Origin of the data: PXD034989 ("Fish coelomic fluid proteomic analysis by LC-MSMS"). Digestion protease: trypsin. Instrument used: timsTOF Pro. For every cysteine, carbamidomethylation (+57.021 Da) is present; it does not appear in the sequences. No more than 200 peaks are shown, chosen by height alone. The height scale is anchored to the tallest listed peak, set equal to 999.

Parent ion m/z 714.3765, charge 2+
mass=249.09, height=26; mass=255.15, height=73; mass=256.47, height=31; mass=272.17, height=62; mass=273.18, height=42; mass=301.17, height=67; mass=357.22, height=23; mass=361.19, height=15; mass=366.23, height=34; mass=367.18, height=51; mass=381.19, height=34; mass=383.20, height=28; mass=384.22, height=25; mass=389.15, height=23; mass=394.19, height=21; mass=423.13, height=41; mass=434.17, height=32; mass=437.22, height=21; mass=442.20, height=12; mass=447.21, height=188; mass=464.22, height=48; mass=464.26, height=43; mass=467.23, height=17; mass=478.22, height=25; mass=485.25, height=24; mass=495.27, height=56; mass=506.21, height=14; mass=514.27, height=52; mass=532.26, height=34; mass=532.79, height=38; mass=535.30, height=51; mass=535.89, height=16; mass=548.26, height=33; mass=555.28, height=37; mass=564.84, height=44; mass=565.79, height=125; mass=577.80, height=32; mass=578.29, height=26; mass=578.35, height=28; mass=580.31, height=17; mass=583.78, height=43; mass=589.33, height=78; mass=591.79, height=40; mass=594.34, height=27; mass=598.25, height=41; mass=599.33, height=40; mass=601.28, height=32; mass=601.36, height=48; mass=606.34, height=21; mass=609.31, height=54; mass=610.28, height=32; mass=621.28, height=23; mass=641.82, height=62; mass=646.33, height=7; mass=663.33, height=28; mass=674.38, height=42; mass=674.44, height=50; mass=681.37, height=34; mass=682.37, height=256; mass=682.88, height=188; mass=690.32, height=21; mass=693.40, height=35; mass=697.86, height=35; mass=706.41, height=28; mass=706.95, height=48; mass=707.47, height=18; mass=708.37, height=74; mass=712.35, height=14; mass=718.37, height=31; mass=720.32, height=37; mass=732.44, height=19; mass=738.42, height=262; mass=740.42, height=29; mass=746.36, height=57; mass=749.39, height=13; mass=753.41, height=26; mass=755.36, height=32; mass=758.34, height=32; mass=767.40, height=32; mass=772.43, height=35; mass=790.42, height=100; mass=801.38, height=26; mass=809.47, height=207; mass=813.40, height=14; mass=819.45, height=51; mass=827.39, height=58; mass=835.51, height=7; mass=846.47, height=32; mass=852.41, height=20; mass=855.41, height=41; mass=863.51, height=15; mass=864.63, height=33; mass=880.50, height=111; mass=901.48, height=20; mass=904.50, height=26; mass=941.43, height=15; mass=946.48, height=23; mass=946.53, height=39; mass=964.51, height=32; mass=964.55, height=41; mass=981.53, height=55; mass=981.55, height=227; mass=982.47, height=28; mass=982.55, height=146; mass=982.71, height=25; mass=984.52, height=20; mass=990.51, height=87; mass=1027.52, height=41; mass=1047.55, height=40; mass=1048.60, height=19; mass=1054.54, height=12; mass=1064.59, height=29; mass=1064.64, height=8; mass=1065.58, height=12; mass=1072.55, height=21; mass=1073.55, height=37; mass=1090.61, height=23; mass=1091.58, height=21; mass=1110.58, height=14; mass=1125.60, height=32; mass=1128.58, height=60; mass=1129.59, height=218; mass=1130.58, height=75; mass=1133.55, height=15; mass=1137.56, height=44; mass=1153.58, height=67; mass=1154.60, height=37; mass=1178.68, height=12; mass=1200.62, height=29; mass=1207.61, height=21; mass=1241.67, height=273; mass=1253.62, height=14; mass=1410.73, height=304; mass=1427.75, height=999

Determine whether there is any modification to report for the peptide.
Yep: oxidation on M3.

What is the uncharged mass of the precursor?
With 1.00728 as the proton mass, (m/z − 1.00728) × 2 = 1426.738 Da.

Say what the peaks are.
601.36 → y5
738.42 → y6 +H
809.47 → y7 +A
880.50 → y8 +A
981.55 → y9 +T
1128.58 → y10 +M(+15.99)
1241.67 → y11 +I
447.21 → b3 +WIM(+15.99)
548.26 → b4 +T
690.32 → b6 +AA
827.39 → b7 +H
941.43 → b8 +N
1153.58 → b10 +LV
964.51 → y9-NH3
1064.59 → y10-CH4SO
1110.58 → y10-H2O
601.28 → b5-H2O
990.51 → b9-CH4SO
272.17 → a2
1427.75 → precursor
464.26 → int(HNLV)
982.55 → y9 iso1
1065.58 → y10-CH4SO iso1

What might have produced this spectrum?
WIM(+15.99)TAAHNLVQK
Est. probability: 0.99

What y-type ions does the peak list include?
y5, y6, y7, y8, y9, y10 and y11.

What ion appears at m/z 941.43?
At m/z 941.43 the ion is b8, which denotes the first 8 residues (WIMTAAHN), charge 1+.

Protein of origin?
complement subcomponent C1r (c1r, A0ABM3DC40, Salmo salar), residues 490 to 501; number of other genes with the same peptide: 1.